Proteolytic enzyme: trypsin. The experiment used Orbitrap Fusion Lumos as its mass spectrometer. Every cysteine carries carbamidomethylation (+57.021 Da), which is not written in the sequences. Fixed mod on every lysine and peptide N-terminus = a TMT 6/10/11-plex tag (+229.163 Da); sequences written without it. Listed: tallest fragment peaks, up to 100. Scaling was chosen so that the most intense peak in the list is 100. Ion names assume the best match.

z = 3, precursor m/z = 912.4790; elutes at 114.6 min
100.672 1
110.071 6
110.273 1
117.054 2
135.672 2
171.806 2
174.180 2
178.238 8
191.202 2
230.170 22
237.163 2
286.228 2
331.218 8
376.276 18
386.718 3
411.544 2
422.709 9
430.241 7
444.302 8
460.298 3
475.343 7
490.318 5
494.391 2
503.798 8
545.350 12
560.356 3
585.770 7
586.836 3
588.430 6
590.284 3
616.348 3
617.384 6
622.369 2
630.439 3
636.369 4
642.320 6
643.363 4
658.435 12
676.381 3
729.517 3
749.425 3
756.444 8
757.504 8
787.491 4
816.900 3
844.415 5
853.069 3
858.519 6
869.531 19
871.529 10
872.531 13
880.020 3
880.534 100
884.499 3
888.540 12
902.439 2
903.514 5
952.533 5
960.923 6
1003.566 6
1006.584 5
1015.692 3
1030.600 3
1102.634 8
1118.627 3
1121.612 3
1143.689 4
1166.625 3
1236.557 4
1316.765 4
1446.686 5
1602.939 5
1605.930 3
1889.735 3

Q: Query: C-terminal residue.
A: Lysine (K).

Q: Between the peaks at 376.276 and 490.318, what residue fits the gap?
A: The gap is 114.042, which matches asparagine (N), residue mass 114.043.

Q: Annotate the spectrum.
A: 230.170 cleaved tag, 869.531 b6, 376.276 y1, 503.798 b7++, 444.302 a2, 756.444 b5, 331.218 a1, 110.071 imm. H, 1446.686 y11, 490.318 y2, 1006.584 b7, 1236.557 y9, 643.363 b4, 636.369 b10-H2O++, 676.381 y4, 586.836 b9-H2O++, 816.900 y13++, 902.439 y6-H2O

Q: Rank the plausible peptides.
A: EIGNLLHPSVPISNDEDADNK
Match confidence: high

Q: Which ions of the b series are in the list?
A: b4, b5, b6 and b7.

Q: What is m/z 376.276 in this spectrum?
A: The ion at m/z 376.276 is y1, corresponding to the last residue (K), charge 1+.

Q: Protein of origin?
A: serine--tRNA ligase (SARS1, A0ABI7ZLF4), residues 133 to 153.